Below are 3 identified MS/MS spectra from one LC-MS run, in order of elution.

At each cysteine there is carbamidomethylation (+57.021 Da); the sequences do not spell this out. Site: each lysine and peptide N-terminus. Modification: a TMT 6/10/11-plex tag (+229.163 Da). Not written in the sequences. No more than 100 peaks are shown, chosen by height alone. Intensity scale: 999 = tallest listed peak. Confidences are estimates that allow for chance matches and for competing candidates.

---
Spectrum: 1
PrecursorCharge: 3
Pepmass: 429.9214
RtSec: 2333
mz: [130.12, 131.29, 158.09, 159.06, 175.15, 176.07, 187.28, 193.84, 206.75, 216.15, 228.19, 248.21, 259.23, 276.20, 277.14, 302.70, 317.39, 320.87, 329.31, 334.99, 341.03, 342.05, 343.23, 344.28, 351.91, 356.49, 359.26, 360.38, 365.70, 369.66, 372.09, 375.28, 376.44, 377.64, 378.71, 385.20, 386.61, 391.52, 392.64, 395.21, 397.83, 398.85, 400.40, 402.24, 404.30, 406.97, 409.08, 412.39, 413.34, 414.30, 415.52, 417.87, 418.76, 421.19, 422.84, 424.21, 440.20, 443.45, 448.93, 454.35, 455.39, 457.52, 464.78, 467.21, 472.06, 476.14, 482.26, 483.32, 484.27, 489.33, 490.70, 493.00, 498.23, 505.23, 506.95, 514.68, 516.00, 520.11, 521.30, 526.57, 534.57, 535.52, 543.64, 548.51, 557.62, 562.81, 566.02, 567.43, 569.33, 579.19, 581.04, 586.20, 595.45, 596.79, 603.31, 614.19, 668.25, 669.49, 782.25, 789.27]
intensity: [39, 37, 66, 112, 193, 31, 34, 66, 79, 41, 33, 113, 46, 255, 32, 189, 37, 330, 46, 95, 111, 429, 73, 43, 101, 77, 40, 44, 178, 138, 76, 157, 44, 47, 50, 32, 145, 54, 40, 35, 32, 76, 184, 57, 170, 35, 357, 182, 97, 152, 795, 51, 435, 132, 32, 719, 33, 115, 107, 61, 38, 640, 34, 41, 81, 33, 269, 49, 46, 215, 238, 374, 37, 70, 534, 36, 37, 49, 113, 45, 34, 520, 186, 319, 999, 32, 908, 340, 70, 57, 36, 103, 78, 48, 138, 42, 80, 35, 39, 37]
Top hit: RIWNNVTR - 99%
Elemental formula: C54[13C]4H95N18[15N]O14 | Monoisotopic mass: 1286.7410 Da | Share of listed intensity explained: 33% | Cleavages seen: 5 of 7 | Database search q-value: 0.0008
Ion assignments:
m/z 159.06: Imm-W
m/z 175.15: y1
m/z 276.20: y2
m/z 375.28: y3
m/z 376.44: y3 iso1
m/z 400.40: b4^2+
m/z 424.21: parent-H2O^3+
m/z 457.52: b5^2+
m/z 482.26: b2-NH3
m/z 483.32: b2-NH3 iso1
m/z 489.33: y4
m/z 506.95: b6^2+
m/z 548.51: b7-H2O^2+
m/z 557.62: b7^2+
m/z 603.31: y5

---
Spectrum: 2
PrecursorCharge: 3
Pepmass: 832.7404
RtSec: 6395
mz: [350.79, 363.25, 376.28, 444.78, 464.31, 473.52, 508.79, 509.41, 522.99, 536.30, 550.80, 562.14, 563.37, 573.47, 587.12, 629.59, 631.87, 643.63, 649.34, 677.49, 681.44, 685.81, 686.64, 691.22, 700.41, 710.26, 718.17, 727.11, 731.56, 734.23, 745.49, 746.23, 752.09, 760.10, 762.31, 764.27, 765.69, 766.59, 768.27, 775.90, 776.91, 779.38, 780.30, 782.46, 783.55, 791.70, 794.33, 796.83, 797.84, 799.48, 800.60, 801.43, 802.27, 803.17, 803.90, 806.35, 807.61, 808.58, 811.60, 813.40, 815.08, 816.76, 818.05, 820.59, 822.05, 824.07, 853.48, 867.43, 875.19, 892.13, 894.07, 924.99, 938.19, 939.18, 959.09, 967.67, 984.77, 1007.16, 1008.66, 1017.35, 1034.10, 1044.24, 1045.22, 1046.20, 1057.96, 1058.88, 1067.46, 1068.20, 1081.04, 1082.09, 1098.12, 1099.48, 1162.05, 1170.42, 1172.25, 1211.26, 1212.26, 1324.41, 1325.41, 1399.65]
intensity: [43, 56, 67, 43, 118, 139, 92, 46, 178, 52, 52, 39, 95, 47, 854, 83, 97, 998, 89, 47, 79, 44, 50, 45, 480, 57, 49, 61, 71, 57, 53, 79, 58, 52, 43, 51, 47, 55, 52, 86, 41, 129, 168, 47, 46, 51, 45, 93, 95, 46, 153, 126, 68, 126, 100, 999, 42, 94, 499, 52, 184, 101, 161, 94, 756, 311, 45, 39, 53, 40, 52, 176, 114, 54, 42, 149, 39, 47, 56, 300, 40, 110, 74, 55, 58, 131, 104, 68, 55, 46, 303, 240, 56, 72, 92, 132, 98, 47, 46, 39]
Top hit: AFHDMGGVQLICNNM(ox)VTSTR - 99%
Elemental formula: C101[13C]4H171N30[15N]O33S3 | Monoisotopic mass: 2495.1922 Da | Share of listed intensity explained: 37% | Cleavages seen: 11 of 19 | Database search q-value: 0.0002
Ion assignments:
m/z 473.52: b7^2+
m/z 522.99: b8^2+
m/z 587.12: b9^2+
m/z 643.63: b10^2+
m/z 710.26: y6
m/z 780.30: b12^2+
m/z 803.17: a5
m/z 824.07: y7
m/z 938.19: y8
m/z 939.18: y8 iso1
m/z 967.67: b15^2+
m/z 1017.35: b16^2+
m/z 1044.24: b8
m/z 1045.22: b8 iso1
m/z 1058.88: b17-NH3^2+ or b17-H2O^2+
m/z 1067.46: b17^2+
m/z 1098.12: y9
m/z 1172.25: b9
m/z 1211.26: y10
m/z 1212.26: y10 iso1
m/z 1324.41: y11
m/z 1325.41: y11 iso1

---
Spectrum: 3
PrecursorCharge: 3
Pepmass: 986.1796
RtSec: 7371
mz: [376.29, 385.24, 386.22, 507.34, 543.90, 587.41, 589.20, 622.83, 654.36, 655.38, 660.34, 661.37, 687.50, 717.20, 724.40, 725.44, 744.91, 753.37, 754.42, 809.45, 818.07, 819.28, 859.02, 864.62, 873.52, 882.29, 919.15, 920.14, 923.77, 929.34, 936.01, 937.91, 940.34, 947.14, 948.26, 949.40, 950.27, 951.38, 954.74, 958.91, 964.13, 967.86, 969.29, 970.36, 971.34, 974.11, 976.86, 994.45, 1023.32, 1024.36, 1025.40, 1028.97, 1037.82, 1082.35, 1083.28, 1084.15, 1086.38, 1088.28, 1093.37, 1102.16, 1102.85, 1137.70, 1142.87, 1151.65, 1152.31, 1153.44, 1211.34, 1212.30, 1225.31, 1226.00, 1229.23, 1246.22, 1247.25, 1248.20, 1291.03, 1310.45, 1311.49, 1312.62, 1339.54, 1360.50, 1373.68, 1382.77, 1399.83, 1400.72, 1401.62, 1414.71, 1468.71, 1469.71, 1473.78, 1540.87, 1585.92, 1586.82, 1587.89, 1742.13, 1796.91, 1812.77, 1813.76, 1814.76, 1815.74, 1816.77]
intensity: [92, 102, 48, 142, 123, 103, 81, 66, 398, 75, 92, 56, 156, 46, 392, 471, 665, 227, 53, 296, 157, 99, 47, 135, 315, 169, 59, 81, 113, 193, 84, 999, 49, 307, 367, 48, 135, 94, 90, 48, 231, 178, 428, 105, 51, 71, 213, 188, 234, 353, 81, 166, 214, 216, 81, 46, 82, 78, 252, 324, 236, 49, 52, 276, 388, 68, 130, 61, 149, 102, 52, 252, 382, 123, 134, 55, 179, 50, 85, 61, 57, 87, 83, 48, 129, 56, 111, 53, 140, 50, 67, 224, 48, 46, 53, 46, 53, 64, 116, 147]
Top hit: KQQNESAEDEQELSEVFMK - 99%
Elemental formula: C118[13C]12H209N28[15N]3O44S | Monoisotopic mass: 2955.5104 Da | Share of listed intensity explained: 47% | Cleavages seen: 13 of 18 | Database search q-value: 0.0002
Ion assignments:
m/z 376.29: y1
m/z 507.34: y2
m/z 543.90: b5^2+
m/z 587.41: b1 or b6^2+
m/z 622.83: b7^2+
m/z 654.36: y3
m/z 655.38: y3 iso1
m/z 687.50: b8^2+ or a2
m/z 744.91: b9^2+
m/z 753.37: y4
m/z 754.42: y4 iso1
m/z 809.45: b10^2+
m/z 873.52: b11^2+
m/z 882.29: y5
m/z 936.01: y14^2+
m/z 937.91: b12^2+
m/z 940.34: b4-NH3
m/z 969.29: y6
m/z 970.36: y6 iso1
m/z 994.45: b13^2+
m/z 1028.97: b14-H2O^2+
m/z 1037.82: b14^2+
m/z 1082.35: y7
m/z 1083.28: y7 iso1
m/z 1086.38: b5
m/z 1093.37: b15-H2O^2+
m/z 1102.16: b15^2+
m/z 1152.31: b16^2+
m/z 1211.34: y8
m/z 1212.30: y8 iso1
m/z 1225.31: b17^2+
m/z 1291.03: b18^2+
m/z 1339.54: y9
m/z 1373.68: b8
m/z 1468.71: y10
m/z 1469.71: y10 iso1

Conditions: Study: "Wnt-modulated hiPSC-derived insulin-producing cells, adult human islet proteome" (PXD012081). The sample was obtained from Homo sapiens. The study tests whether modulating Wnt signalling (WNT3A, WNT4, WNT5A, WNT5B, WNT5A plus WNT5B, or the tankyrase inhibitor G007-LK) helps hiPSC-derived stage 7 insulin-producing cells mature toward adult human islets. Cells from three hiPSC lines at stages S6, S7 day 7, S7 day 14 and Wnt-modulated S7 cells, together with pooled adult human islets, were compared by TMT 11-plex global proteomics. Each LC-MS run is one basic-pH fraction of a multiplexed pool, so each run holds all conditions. Sample details: run type: fraction series; material: hiPSC-derived pancreatic endocrine cells and adult pancreatic islets (mixed in TMT pool); extract: basic pH reversed-phase peptide fraction. Protease used: trypsin. Data were collected with CID fragmentation on Orbitrap Fusion. MS2 resolution: low (0.5 m/z tolerance).